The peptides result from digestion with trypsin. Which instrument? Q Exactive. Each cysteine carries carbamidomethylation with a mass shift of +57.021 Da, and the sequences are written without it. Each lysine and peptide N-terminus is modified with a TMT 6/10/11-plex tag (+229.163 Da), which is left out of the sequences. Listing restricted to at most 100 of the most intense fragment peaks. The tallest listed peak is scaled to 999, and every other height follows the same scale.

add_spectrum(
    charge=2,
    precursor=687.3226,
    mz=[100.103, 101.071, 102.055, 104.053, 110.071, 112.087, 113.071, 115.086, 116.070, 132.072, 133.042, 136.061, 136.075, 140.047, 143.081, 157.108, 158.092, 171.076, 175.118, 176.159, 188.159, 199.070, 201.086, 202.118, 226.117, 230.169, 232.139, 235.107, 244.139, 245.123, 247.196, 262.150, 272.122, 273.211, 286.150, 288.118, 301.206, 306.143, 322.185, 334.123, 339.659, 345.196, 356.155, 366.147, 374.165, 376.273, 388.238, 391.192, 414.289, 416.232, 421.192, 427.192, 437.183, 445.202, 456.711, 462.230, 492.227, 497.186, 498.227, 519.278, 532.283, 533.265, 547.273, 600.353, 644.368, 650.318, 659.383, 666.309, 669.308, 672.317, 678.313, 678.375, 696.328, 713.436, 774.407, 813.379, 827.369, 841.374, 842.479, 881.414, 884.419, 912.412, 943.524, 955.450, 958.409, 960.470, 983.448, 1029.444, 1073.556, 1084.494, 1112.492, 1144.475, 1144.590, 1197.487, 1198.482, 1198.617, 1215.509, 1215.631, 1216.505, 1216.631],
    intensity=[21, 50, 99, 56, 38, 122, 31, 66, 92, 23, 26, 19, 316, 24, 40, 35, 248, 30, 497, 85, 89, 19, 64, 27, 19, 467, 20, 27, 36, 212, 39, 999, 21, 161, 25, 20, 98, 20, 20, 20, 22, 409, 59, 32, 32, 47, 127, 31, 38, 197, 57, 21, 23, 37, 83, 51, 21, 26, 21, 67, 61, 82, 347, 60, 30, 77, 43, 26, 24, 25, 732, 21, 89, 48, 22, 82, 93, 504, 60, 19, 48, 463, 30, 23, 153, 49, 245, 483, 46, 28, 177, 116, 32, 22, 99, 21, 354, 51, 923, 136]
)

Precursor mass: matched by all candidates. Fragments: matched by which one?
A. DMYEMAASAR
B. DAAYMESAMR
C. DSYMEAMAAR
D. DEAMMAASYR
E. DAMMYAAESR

Pick E, DAMMYAAESR.

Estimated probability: 0.99
What each peak is: 175.118 -> y1; 262.150 -> y2; 391.192 -> y3; 462.230 -> y4; 533.265 -> y5; 696.328 -> y6; 827.369 -> y7; 958.409 -> y8; 1029.444 -> y9; 345.196 -> b1; 416.232 -> b2; 547.273 -> b3; 678.313 -> b4; 841.374 -> b5; 912.412 -> b6; 983.448 -> b7; 1112.492 -> b8; 157.108 -> y1-H2O; 158.092 -> y1-NH3; 244.139 -> y2-H2O; 245.123 -> y2-NH3; 374.165 -> y3-NH3; 445.202 -> y4-NH3; 339.659 -> y6-H2O++; 388.238 -> a2; 519.278 -> a3; 650.318 -> a4; 813.379 -> a5; 884.419 -> a6; 955.450 -> a7; 1084.494 -> a8; 115.086 -> int. AA-CO; 143.081 -> int. AA; 201.086 -> int. AE; 235.107 -> int. YA; 272.122 -> int. AAE; 288.118 -> int. AES; 306.143 -> int. YAA; 334.123 -> int. AMM; 366.147 -> int. MYA; 437.183 -> int. MYAA; 497.186 -> int. AMMY; 102.055 -> imm(E); 104.053 -> imm(M); 112.087 -> imm(R-NH3); 136.075 -> imm(Y); 230.169 -> intact tag